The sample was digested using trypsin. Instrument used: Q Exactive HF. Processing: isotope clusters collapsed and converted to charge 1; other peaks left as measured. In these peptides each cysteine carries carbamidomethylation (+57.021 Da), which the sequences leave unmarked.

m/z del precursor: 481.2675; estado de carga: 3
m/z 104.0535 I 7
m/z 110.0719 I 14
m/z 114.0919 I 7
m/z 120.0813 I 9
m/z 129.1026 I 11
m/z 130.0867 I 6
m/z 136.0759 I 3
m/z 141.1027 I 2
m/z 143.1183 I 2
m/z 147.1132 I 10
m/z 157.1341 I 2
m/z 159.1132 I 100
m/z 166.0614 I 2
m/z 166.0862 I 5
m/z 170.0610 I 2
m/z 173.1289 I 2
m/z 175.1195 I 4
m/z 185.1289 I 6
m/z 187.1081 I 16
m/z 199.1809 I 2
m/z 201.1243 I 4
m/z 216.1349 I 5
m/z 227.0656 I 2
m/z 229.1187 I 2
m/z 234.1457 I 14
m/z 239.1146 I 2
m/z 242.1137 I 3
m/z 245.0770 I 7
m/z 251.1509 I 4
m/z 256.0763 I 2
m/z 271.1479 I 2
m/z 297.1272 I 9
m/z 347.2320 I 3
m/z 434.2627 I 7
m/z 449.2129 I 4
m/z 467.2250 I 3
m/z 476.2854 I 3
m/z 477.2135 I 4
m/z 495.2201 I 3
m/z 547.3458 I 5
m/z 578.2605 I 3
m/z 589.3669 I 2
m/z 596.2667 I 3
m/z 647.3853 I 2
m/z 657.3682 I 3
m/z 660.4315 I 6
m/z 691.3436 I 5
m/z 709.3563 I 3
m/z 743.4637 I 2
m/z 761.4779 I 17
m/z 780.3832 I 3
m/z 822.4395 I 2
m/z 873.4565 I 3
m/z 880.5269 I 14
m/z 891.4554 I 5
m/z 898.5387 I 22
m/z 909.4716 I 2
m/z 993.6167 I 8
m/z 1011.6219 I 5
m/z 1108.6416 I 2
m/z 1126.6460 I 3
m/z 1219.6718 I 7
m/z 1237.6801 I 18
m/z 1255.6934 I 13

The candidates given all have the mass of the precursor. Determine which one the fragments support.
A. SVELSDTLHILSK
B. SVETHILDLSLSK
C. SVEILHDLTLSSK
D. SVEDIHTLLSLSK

SVEDIHTLLSLSK, choice D.

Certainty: very strong, 99%
Assignments:
147.1132: y1
234.1457: y2
347.2320: y3
434.2627: y4
547.3458: y5
660.4315: y6
761.4779: y7
898.5387: y8
1011.6219: y9
1126.6460: y10
1255.6934: y11
187.1081: b2
129.1026: y1-18
130.0867: y1-17
216.1349: y2-18
743.4637: y7-18
880.5269: y8-18
993.6167: y9-18
1108.6416: y10-18
1237.6801: y11-18
159.1132: a2
173.1289: internal LS-28
201.1243: internal LS
227.0656: internal ED-18
229.1187: internal VE
239.1146: internal HT
245.0770: internal ED
251.1509: internal IH
467.2250: internal DIHT
495.2201: internal EDIH
110.0719: immonium H